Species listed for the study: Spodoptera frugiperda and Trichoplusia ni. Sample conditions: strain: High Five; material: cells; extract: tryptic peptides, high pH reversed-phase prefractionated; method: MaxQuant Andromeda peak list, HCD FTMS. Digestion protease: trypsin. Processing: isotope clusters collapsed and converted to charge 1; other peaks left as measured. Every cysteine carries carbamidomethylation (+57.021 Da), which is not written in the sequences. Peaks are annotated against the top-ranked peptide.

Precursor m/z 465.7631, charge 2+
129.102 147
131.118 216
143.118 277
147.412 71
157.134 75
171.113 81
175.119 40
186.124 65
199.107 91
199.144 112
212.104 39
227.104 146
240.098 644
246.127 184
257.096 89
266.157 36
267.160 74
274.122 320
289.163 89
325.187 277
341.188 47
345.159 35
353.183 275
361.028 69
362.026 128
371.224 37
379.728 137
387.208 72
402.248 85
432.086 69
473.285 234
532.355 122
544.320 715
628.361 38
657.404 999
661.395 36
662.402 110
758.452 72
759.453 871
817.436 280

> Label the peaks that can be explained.
143.118 internal-LG-CO
171.113 internal-LG
175.119 y1
246.127 a2
274.122 b2
289.163 y3
345.159 internal-CLA
387.208 b3
402.248 y4
473.285 y5
544.320 y6
657.404 y7
817.436 y8

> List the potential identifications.
LCLAALGGR
P(correct): 99%

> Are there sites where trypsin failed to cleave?
No missed cleavages.

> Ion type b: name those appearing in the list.
b2 and b3.

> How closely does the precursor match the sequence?
The deviation from the calculated m/z of 465.7631 is 0.0 ppm.